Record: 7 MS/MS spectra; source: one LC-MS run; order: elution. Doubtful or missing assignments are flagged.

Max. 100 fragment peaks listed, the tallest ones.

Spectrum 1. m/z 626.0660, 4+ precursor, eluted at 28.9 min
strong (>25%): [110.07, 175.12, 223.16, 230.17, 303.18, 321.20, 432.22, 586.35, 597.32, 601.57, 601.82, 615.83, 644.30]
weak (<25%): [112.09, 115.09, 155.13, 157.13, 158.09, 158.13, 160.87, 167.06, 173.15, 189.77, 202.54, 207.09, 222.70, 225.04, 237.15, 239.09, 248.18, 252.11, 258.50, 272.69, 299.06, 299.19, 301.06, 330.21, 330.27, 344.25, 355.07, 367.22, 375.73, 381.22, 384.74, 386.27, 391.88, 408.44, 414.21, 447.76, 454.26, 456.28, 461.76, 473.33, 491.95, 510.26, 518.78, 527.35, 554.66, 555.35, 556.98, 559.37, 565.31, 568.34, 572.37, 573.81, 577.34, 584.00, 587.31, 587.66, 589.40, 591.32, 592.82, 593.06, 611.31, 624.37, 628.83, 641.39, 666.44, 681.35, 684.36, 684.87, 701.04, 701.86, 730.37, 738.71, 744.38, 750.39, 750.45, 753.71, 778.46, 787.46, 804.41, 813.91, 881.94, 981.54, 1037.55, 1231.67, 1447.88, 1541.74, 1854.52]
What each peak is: {"y1 +R": 175.12, "y2 +Q": 303.18, "y3 +E": 432.22, "y5 +PD": 644.30, "y7(2+) +QK(+229.16)": 565.31, "y8(2+) +T": 615.83, "y9(2+) +H": 684.36, "y13(2+)": 881.94, "b1 +(+229.16)-R": 386.27, "b2(2+) +S": 237.15, "b3 +V": 572.37, "y1-NH3": 158.09, "y3-H2O": 414.21, "y12-H2O(2+)": 804.41, "b2-NH3": 456.28, "b3-NH3": 555.35, "b4-H3PO4": 641.39, "b4-H3PO4(2+)": 321.20, "b5-H3PO4": 778.46, "b7-H3PO4(2+)": 461.76, "b8-H3PO4(2+)": 518.78, "b9-H3PO4(2+)": 587.31, "b11-H3PO4(2+)": 701.86, "parent-H3PO4(4+)": 601.57, "imm. H": 110.07, "imm. R-NH3": 112.09, "whole tag": 230.17, "parent-H3PO4(4+) isotope": 601.82, "y9(2+) isotope": 684.87}
Match: (+229.16)-RSVS(+79.97)HGSNHTQK(+229.16)PDEQR (moderate) / (+229.16)-RSVSHGS(+79.97)NHTQK(+229.16)PDEQR (very weak)
From protein: Protein PRRC2C (PRRC2C, Q9Y520)

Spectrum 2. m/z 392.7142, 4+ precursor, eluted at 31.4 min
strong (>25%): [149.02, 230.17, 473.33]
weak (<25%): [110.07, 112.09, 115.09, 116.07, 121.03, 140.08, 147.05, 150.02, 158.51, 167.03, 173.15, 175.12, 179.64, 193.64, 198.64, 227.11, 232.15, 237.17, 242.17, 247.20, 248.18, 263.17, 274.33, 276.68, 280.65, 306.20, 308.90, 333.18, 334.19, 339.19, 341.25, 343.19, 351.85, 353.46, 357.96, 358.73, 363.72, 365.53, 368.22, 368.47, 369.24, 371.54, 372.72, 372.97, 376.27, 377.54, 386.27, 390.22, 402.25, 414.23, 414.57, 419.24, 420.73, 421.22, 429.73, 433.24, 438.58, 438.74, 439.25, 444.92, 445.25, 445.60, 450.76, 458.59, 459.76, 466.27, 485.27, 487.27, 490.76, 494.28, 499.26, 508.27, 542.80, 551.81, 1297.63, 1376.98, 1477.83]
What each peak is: {"y1 +K(+229.16)": 376.27, "y2 +P": 473.33, "y2(2+)": 237.17, "y4(2+) +SR": 358.73, "y5(2+) +S": 402.25, "y6(2+) +D": 459.76, "b1 +(+229.16)-R": 386.27, "b1(2+)": 193.64, "b2(2+) +P": 242.17, "y6-H2O(2+)": 450.76, "y7-H3PO4(2+)": 494.28, "y8-H3PO4(2+)": 542.80, "b3-H3PO4(2+)": 276.68, "b4-H3PO4(2+)": 334.19, "b6-H3PO4(2+)": 421.22, "parent-H3PO4(4+)": 368.22, "imm. R-NH3": 112.09, "whole tag": 230.17, "parent-H3PO4(4+) isotope": 368.47}
Match: (+229.16)-RPS(+79.97)DSSRPK(+229.16) (very strong)
Calculated monoisotopic mass: 1566.8285 Da
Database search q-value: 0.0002
From protein: SNW domain-containing protein 1 (SNW1, Q13573)

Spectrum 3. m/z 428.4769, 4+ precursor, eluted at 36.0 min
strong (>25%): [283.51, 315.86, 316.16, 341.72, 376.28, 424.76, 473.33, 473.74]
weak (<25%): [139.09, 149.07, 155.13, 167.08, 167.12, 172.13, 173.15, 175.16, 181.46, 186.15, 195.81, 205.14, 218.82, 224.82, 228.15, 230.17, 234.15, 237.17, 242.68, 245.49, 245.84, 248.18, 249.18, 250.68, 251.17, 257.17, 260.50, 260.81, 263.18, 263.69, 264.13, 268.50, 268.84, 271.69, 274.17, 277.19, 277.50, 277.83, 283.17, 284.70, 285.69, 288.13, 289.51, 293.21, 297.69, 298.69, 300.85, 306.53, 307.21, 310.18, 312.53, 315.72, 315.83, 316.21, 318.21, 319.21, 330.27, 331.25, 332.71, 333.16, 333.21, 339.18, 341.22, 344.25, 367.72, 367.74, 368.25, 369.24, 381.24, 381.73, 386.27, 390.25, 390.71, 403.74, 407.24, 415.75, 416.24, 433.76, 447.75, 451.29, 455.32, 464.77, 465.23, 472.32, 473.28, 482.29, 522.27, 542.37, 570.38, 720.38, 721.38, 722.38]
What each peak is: {"y1 +K(+229.16)": 376.28, "y2 +P": 473.33, "y2(2+)": 237.17, "y3 +P": 570.38, "y3(2+)": 285.69, "b1 +(+229.16)-R": 386.27, "b2 +R": 542.37, "b2(2+)": 271.69, "b2(3+)": 181.46, "b3(2+) +A": 307.21, "b3(3+)": 205.14, "b4(2+) +S(+79.97)": 390.71, "b4(3+)": 260.81, "y2-H2O": 455.32, "b2-NH3(2+)": 263.18, "b3-NH3(2+)": 298.69, "b4-H3PO4(2+)": 341.72, "b5-H3PO4(2+)": 390.25, "b6-H3PO4(2+)": 473.74, "b7-H3PO4(2+)": 522.27, "whole tag": 230.17}
Match: (+229.16)-RRAS(+79.97)PS(+79.97)PPPK(+229.16) (very strong)
Calculated monoisotopic mass: 1709.8785 Da
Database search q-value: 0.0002
From protein: Serine/arginine repetitive matrix protein 1 (SRRM1, Q8IYB3)

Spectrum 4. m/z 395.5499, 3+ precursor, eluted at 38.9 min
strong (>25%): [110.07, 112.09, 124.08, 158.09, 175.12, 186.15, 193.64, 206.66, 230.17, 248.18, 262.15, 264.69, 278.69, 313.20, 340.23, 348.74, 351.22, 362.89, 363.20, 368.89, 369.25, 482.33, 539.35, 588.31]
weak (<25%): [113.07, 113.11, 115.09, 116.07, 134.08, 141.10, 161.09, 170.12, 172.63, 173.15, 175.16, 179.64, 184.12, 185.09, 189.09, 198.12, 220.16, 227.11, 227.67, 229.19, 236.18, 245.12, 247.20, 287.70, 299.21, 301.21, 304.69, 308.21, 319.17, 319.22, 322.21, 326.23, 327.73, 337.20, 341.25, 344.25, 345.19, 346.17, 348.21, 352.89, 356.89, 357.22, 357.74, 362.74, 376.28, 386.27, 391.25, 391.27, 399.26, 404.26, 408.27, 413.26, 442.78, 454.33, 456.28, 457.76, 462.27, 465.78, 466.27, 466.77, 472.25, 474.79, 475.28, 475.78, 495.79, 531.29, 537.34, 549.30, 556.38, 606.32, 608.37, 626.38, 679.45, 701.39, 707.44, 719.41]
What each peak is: {"y1 +R": 175.12, "y2 +S": 262.15, "y3 +T": 363.20, "y4 +V": 462.27, "b1 +(+229.16)-R": 386.27, "b1(2+)": 193.64, "b3 +IG": 556.38, "b3(2+)": 278.69, "y1-NH3": 158.09, "y2-NH3": 245.12, "y3-H2O": 345.19, "y3-NH3": 346.17, "y5-H3PO4": 531.29, "y6-H3PO4": 588.31, "y7-H3PO4": 701.39, "b2-NH3": 482.33, "b3-NH3": 539.35, "b4-H3PO4(2+)": 313.20, "b5-H3PO4(2+)": 362.74, "b6-H3PO4(2+)": 413.26, "parent-H3PO4(3+)": 362.89, "imm. R-NH3": 112.09, "whole tag": 230.17}
Match: (+229.16)-RIGS(+79.97)VTSR (very strong)
Calculated monoisotopic mass: 1183.6277 Da
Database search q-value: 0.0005
From protein: Plakophilin-4 (PKP4, Q99569)

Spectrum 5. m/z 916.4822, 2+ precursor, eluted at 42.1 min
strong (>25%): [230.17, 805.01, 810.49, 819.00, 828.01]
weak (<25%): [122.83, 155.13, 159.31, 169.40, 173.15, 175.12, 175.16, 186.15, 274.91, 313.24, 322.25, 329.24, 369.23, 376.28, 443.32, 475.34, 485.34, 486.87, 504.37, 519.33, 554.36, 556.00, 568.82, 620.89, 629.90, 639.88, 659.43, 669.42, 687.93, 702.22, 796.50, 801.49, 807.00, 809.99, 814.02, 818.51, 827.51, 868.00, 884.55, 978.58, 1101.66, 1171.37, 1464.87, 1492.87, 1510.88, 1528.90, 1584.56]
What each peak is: {"y1 +K(+229.16)": 376.28, "y2 +V": 475.34, "y4 +PS": 659.43, "b1 +(+229.16)-V": 329.24, "b2 +R": 485.34, "y6-H3PO4": 884.55, "b3-H3PO4": 554.36, "whole tag": 230.17}
Match: (+229.16)-VRS(+79.97)PTRS(+79.97)PSVK(+229.16) (weak) / (+229.16)-VRSPT(+79.97)RS(+79.97)PSVK(+229.16) (very weak) / (+229.16)-VRS(+79.97)PT(+79.97)RSPSVK(+229.16) (very weak)
From protein: Histone-lysine N-methyltransferase 2A (KMT2A, Q03164)

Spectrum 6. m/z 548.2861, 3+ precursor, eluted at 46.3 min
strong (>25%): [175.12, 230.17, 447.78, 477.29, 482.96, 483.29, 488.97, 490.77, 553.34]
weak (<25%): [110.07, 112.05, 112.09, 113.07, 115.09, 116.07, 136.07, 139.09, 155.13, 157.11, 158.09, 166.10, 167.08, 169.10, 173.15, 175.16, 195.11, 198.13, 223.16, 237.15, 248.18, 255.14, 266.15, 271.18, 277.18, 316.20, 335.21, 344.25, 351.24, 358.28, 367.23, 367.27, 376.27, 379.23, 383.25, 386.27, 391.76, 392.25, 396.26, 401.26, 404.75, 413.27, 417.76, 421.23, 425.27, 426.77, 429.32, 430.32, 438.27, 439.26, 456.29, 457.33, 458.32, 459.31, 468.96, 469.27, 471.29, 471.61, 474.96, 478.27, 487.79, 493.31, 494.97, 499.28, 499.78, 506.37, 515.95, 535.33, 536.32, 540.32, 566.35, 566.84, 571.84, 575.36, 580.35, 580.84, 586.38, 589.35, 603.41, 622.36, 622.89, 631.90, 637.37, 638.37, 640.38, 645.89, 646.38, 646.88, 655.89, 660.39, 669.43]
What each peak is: {"y1 +R": 175.12, "y4 +PAI": 456.29, "y5 +P": 553.34, "y5(2+)": 277.18, "b1 +(+229.16)-R": 386.27, "b2(2+) +S": 237.15, "b3 +L": 586.38, "y1-H2O": 157.11, "y1-NH3": 158.09, "y2-NH3": 271.18, "y4-NH3": 439.26, "y5-NH3": 536.32, "y6-H3PO4": 622.36, "b4-H3PO4": 669.43, "b4-H3PO4(2+)": 335.21, "b5-H3PO4(2+)": 413.27, "a1": 358.28, "PPA internal": 266.15, "PPAI internal": 379.23, "imm. R-NH3": 112.09, "whole tag": 230.17}
Match: (+229.16)-RSLT(+79.97)RS(+79.97)PPAIR (strong) / (+229.16)-RS(+79.97)LTRS(+79.97)PPAIR (very weak)
Calculated monoisotopic mass: 1641.8320 Da
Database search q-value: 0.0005
From protein: Serine/arginine repetitive matrix protein 2 (SRRM2, Q9UQ35)

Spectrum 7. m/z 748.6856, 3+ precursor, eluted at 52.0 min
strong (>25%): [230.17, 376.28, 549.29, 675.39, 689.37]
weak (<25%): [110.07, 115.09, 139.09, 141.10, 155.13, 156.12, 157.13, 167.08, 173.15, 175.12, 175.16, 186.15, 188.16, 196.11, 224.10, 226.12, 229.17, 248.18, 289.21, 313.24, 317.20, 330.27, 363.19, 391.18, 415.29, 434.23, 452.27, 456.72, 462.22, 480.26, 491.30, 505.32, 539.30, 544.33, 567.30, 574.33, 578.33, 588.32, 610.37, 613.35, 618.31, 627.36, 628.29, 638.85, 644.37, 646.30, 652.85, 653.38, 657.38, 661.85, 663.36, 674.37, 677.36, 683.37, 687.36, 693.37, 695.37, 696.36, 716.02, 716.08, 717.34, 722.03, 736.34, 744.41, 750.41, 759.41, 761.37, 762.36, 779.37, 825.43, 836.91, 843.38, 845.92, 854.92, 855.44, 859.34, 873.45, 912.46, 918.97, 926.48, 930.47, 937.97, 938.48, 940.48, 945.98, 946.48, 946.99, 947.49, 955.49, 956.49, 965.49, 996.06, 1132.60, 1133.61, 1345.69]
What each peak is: {"y1 +K(+229.16)": 376.28, "y2 +D": 491.30, "y3 +S": 578.33, "y4 +P": 675.39, "b1 +(+229.16)-S": 317.20, "b2 +Y": 480.26, "b5 +S(+79.97)PD": 859.34, "y4-H2O": 657.38, "y5-H3PO4": 744.41, "y6-H3PO4": 873.45, "y8-H3PO4(2+)": 644.37, "y10-H3PO4(2+)": 750.41, "b3-H3PO4": 549.29, "b5-H3PO4": 761.37, "b7-H3PO4(2+)": 588.32, "b8-H3PO4(2+)": 652.85, "b9-H3PO4(2+)": 736.34, "a1": 289.21, "a2": 452.27, "parent-H3PO4(3+)": 716.02, "GK(+229.16)E internal": 544.33, "whole tag": 230.17}
Match: (+229.16)-SYS(+79.97)PDGK(+229.16)ES(+79.97)PSDK(+229.16) (very strong)
Calculated monoisotopic mass: 2243.0369 Da
From protein: Matrin-3 (MATR3, P43243)

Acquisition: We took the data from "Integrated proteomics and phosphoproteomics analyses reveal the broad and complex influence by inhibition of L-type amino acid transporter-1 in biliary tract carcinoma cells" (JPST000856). The sample was taken from Homo sapiens. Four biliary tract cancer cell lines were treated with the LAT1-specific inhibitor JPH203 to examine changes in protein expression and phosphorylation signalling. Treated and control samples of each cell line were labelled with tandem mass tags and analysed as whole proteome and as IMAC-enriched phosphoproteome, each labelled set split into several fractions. Recorded for this sample: strain: HuCCT1; material: biliary tract cancer cells; extract: IMAC phosphopeptide enrichment. The enzyme used for digestion was trypsin. Spectra from Q Exactive.